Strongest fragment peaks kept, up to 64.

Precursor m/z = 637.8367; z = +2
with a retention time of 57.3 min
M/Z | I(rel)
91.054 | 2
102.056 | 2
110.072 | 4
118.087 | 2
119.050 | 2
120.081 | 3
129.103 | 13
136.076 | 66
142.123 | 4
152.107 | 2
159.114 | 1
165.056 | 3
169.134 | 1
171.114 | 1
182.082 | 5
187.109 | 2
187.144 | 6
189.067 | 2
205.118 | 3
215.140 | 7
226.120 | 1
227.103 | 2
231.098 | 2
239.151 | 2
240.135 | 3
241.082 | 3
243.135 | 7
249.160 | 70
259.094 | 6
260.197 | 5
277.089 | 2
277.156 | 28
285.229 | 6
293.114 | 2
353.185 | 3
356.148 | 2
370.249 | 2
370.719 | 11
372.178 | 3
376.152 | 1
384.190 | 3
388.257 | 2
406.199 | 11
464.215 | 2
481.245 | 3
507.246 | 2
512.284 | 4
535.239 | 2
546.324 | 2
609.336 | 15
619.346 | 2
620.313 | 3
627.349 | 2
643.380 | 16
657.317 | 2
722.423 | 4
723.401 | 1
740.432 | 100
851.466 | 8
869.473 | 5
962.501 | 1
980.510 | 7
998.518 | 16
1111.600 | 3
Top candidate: YLEEPPGTQKL
Chance of being right: 0.99
PTMs: none | Molecular formula: C58H91N13O19 | Calculated monoisotopic mass: 1273.6554 Da | Precursor mass error: +2.7 ppm | Bond coverage: 8 of 10 | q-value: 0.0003 | Protein's organism: Homo sapiens | Precursor neutral mass: 1273.659 Da
Fragment assignments: 102.056 = Imm-E | 136.076 = Imm-Y | 215.140 = internal LE-CO | 227.103 = internal EP | 231.098 = internal EE-CO | 241.082 = internal EE-H2O | 243.135 = internal LE | 249.160 = a2 | 259.094 = internal EE | 260.197 = y2 | 277.156 = b2 | 353.185 = internal PPGT | 356.148 = internal EEP | 370.249 = y3-H2O | 370.719 = y7^2 | 372.178 = internal LEE | 384.190 = internal PGTQ | 388.257 = y3 | 406.199 = b3 | 481.245 = internal PPGTQ | 507.246 = a4 | 512.284 = internal PGTQK | 535.239 = b4 | 546.324 = y5 | 609.336 = internal PPGTQK | 643.380 = y6 | 722.423 = y7-H2O | 723.401 = y7-NH3 | 740.432 = y7 | 851.466 = y8-H2O | 869.473 = y8 | 980.510 = y9-H2O | 998.518 = y9 | 1111.600 = y10

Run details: The sample under study is from Homo sapiens. Sample details: extract: MHC class I immunoprecipitated peptides. The spectra come from peptides that were not subjected to protease digestion. What were the spectra measured on? orbitrap.